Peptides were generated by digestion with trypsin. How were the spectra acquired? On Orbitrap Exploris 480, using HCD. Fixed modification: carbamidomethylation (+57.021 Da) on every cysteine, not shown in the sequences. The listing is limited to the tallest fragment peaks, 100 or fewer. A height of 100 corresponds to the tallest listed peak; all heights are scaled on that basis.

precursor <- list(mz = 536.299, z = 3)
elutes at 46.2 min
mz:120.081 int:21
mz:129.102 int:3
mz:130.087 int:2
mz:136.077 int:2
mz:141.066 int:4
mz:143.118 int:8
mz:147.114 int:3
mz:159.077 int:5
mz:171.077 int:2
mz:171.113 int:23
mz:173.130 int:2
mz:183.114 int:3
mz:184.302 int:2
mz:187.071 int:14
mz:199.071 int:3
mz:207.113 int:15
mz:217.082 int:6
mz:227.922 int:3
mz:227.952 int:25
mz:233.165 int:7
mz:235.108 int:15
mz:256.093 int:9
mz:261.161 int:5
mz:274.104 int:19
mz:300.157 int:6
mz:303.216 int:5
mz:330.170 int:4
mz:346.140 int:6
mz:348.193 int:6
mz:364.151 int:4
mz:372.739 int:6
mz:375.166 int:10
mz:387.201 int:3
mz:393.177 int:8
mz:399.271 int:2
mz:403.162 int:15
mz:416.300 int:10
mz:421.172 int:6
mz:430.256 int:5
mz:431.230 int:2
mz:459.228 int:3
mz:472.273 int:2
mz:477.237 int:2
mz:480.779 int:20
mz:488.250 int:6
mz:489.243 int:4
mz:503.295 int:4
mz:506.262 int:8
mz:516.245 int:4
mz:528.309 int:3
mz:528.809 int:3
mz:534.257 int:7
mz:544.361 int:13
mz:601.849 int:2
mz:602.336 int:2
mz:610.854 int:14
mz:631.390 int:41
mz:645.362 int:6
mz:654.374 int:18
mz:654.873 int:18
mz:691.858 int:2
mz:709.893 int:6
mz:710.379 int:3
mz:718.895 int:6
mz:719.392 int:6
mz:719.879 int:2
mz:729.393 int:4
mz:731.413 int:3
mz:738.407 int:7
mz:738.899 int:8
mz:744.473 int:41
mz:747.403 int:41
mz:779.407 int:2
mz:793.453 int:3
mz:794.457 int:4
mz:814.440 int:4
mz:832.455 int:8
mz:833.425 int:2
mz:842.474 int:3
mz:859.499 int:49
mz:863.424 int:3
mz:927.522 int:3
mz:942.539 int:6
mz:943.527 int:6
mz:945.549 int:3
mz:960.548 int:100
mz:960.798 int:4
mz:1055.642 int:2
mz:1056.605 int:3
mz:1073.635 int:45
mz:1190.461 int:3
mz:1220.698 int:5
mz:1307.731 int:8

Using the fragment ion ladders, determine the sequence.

Charge 3+ and m/z 536.299 put the neutral mass of the precursor at 1605.875 Da.

Here is the y series, read from the C-terminus and starting from water plus a proton (19.018):
y1 147.114: +128.096 = K
y2 303.216: +156.102 = R
y3 416.300: +113.084 = L/I
y4 544.361: +128.061 = Q
y5 631.390: +87.029 = S
y6 744.473: +113.083 = L/I
y7 859.499: +115.026 = D
y8 960.548: +101.049 = T
y9 1073.635: +113.087 = L/I
y10 1220.698: +147.063 = F
y11 1307.731: +87.033 = S
How far from the last y ion to MH+? 299.15 = tentatively L/I + W, order unknown

The b ions, taken from the N-terminus, build up from a proton (1.007):
b2 171.113: +170.106 = tentatively A + V, or G + L/I, order unknown
b3 300.157: +129.044 = E
b5 534.257: +234.100 = tentatively A + Y, or F + S, or H + P, order unknown
b(n) 863.424: +329.167 = a stretch that the mass alone does not identify

That gives [170.106]ESFLTDLSQLRK; these steps do not settle the rest. L is written for L/I.

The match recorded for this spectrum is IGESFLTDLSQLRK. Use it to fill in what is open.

170.106 Da is IG, whose residues add up to 170.106.
The whole peptide comes to 1605.873 Da, against 1605.875 measured.

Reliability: high, 99%
Matched peaks:
* 120.08 = imm F
* 129.10 = y1-H2O
* 130.09 = y1-NH3
* 143.12 = a2
* 147.11 = y1
* 159.08 = int GE-CO
* 171.11 = b2
* 187.07 = int GE
* 199.07 = int ES-H2O
* 207.11 = int SF-CO
* 217.08 = int ES
* 233.17 = int FL-CO
* 235.11 = int SF
* 256.09 = int GES-H2O
* 261.16 = int FL
* 274.10 = int GES
* 300.16 = b3
* 303.22 = y2
* 346.14 = int ESF-H2O
* 348.19 = int SFL
* 364.15 = int ESF
* 372.74 = y6^2+
* 399.27 = y3-NH3
* 416.30 = y3
* 421.17 = int GESF
* 430.26 = y7^2+
* 472.27 = y8-NH3^2+
* 477.24 = int ESFL
* 480.78 = y8^2+
* 506.26 = a5
* 516.25 = b5-H2O
* 528.31 = y9-H2O^2+
* 528.81 = y9-NH3^2+
* 534.26 = b5
* 544.36 = y4
* 601.85 = y10-H2O^2+
* 602.34 = y10-NH3^2+
* 610.85 = y10^2+
* 631.39 = y5
* 645.36 = y11-H2O^2+
* 654.37 = y11^2+
* 654.87 = y11^2+ isotope
* 709.89 = y12-H2O^2+
* 710.38 = y12-NH3^2+
* 718.90 = y12^2+
* 719.39 = y12^2+ isotope
* 738.41 = y13-H2O^2+
* 738.90 = y13-NH3^2+
* 744.47 = y6
* 747.40 = y13^2+
* 842.47 = y7-NH3
* 859.50 = y7
* 863.42 = b8
* 942.54 = y8-H2O
* 943.53 = y8-NH3
* 960.55 = y8
* 1056.61 = y9-NH3
* 1073.64 = y9
* 1220.70 = y10
* 1307.73 = y11